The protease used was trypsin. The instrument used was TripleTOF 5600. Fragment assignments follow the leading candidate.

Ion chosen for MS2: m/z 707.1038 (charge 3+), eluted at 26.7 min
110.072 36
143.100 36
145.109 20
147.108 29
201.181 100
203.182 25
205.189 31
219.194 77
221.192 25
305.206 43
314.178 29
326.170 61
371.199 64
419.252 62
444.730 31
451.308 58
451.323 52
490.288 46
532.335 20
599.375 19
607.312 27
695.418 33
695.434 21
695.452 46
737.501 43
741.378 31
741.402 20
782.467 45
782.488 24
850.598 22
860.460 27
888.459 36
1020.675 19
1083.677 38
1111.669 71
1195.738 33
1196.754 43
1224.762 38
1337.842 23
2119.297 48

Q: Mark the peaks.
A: [(451.32, "y1"), (695.43, "y3"), (737.50, "b1"), (782.47, "y4"), (850.60, "b2"), (1083.68, "a4"), (1111.67, "b4"), (1196.75, "a5"), (1224.76, "b5"), (1337.84, "b6"), (2119.30, "precursor")]

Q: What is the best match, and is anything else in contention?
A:
1. [+304.2054]-K[+304.2054]LTC[+57.0215]IISPFK[+304.2054] | secure, 99%

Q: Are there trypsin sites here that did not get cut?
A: Total missed: 1 (after K1).

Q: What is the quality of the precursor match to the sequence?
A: The theoretical value, m/z 707.1074, yields a relative error of -5.1 ppm.